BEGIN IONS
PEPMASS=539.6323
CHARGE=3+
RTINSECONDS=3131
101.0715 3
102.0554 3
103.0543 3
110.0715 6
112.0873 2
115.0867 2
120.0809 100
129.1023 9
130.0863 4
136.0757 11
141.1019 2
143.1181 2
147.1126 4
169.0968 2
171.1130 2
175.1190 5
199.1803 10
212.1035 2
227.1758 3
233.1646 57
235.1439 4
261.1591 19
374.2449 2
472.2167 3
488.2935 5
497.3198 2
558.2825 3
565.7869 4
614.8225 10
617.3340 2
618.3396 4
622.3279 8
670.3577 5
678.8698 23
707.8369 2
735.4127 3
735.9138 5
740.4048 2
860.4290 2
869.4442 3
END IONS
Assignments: imm(E) 102.0554, imm(R-NH3) 112.0873, imm(F) 120.0809, y1-H2O 129.1023, y1-NH3 130.0863, y1 147.1126, internal LL-CO 199.1803, internal LL 227.1758, a2 233.1646, b2 261.1591, b3 374.2449, y4 488.2935, internal LINR 497.3198, y9(2+) 565.7869, y5 617.3340, b10(2+) 622.3279, y11-NH3(2+) 670.3577, y11(2+) 678.8698, y12(2+) 735.4127, y12(2+)+i 735.9138, y7 860.4290
ID: FLLINRNEENRAK
Estimated confidence: 99%
PTMs: none | Elemental formula: C70H117N23O21 | Bond coverage: 9 of 12 | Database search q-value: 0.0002 | Measured neutral mass: 1615.875 Da | Residues the ladder does not order: N5-R6, N7-E8, R11-A12

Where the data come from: The study covers Homo sapiens and Mus musculus. The sample: strain: Pan02 (pancreatic cancer cell line); material: exosomes from cell culture supernatant; extract: sequential ultracentrifugation, tryptic digest. Enzymatic digestion was performed using trypsin. How were the ions fragmented? By HCD.